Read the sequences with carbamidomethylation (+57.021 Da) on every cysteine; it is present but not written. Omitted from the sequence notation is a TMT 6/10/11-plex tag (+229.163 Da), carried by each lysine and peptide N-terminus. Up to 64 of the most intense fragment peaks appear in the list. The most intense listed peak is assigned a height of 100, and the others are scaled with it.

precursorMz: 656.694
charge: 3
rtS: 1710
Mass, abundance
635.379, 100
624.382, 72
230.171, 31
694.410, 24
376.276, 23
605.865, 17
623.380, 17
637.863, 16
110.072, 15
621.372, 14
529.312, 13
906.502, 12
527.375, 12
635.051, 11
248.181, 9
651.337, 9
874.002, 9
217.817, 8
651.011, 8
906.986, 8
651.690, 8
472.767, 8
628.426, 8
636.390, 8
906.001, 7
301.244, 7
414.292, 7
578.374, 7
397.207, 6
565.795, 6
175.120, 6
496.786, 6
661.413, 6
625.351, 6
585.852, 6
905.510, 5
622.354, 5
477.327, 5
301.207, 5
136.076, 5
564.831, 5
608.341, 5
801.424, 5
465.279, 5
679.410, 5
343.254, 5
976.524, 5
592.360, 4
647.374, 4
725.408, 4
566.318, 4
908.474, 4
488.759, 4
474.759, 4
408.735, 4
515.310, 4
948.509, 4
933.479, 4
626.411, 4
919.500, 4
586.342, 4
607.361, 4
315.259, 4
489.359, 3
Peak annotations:
- 376.28: y1
- 477.33: y2
- 578.37: y3
- 725.41: y4
- 496.79: y7^2+
- 488.76: b6^2+
- 565.80: b8^2+
- 661.41: y4-CH4SO
- 230.17: intact tag
Peptide: RTCESLPGIM[Oxidation]TTK
Confidence: 90%
Molecular formula: C77[13C]8H148N20[15N]2O26S2; Theoretical neutral mass: 1967.0586 Da; Bonds covered: 6 of 12; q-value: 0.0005; Source protein: Plasmalemma vesicle-associated protein (Plvap, Q9WV78); Location: 267-279; Species: Rattus norvegicus; Precursor neutral mass: 1967.060 Da; Order not fixed by the main ion series: R1-L6, P7-G8

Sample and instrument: The sample was taken from Rattus norvegicus. Sample details: material: adenohypophysis; multiplexed conditions: negative control and GnRH (gonadorelin) treated. Protein cleavage by trypsin. Peptides were fragmented with HCD and the spectra were recorded on Q Exactive HF.